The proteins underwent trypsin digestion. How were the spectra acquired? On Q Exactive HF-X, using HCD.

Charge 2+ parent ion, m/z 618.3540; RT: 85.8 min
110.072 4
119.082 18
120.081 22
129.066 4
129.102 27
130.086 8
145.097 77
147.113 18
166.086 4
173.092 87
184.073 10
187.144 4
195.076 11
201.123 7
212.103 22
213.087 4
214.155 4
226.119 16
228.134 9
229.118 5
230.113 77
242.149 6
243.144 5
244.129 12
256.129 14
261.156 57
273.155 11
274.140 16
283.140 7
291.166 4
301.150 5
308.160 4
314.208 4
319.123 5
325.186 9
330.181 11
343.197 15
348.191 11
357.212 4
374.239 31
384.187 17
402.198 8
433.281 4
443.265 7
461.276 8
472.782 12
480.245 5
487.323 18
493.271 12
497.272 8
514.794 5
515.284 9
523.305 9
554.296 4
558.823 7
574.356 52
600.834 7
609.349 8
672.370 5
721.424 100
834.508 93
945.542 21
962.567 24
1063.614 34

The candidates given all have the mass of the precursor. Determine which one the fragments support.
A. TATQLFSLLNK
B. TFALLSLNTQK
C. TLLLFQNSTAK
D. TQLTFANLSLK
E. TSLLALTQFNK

Result: A, TATQLFSLLNK.

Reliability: very strong
Ions assigned:
y6: 721.424
y7: 834.508
b2: 173.092
a2: 145.097
internal TQ: 230.113
y2: 261.156
y5: 574.356
y9: 1063.614
y3: 374.239
y1-H2O: 129.102
y8: 962.567
imm F: 120.081
internal TQ-H2O: 212.103
y8-NH3: 945.542
y1: 147.113
y4: 487.323
b4-H2O: 384.187
b3: 274.140
internal TQL: 343.197
b3-H2O: 256.129
y8-H2O^2: 472.782
y2-NH3: 244.129
internal LFS-H2O: 330.181
internal LFS: 348.191
b5: 515.284
y9-H2O^2: 523.305
internal LN: 228.134
internal TQL-H2O: 325.186
b4: 402.198
y1-NH3: 130.086
b5-H2O: 497.272
prec-H2O^2: 609.349
internal LFSL: 461.276
y10-H2O^2: 558.823
internal SL: 201.123
internal ATQ-H2O: 283.140
internal QL: 242.149
internal ATQ: 301.150
y2-H2O: 243.144
internal QL-CO: 214.155
y3-NH3: 357.212
internal SLL: 314.208